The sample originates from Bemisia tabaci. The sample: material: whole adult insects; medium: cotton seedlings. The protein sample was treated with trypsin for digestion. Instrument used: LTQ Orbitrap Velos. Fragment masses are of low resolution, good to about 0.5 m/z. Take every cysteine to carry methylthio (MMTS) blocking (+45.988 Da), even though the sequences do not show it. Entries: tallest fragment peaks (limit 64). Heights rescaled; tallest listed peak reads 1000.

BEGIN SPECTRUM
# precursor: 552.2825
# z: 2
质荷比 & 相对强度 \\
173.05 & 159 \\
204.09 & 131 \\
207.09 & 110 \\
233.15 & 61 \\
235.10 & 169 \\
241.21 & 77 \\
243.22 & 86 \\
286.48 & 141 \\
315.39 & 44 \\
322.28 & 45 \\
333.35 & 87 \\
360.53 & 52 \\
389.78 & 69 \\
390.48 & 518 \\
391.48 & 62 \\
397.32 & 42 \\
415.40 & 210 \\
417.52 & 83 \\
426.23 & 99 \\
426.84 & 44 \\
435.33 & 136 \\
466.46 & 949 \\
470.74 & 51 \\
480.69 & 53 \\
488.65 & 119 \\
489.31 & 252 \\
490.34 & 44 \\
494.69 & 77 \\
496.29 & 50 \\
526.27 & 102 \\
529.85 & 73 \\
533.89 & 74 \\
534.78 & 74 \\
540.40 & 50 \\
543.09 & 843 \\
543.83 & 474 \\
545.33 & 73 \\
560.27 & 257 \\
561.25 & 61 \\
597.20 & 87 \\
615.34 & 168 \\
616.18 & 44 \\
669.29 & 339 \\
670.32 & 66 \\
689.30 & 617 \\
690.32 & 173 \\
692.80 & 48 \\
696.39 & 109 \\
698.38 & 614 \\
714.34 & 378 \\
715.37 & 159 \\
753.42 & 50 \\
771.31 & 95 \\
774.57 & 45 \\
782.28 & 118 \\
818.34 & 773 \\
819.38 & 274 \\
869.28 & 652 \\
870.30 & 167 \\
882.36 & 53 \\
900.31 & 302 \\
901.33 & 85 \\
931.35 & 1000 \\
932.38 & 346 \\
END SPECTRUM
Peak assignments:
y9	931.35
y9 2+	466.46
precursor-H2O 2+	543.09
y8	818.34
y7	689.30
b7	714.34
y9 iso1	932.38
b9	900.31
y8 iso1	819.38
y6	560.27
y5	489.31
b4	415.40
y7 iso1	690.32
b6	615.34
b2	173.05
b7 iso1	715.37
y2	204.09
b7-H2O	696.39
b5-H2O	526.27
b8	771.31
y3	333.35
b6-H2O	597.20
b9 iso1	901.33
y6 iso1	561.25
b9-H2O	882.36
b8-H2O	753.42
y5 iso1	490.34
b6 iso1	616.18
b4-H2O	397.32
Candidate peptides:
  TALEEAVGEGK 99%
Calculated monoisotopic mass: 1102.5506 Da
Backbone bonds with an ion: 8 of 10
Organism: Bemisia tabaci
Observed mass: 1102.550 Da
Order not shown by the fragments: T1-A2, G10-K11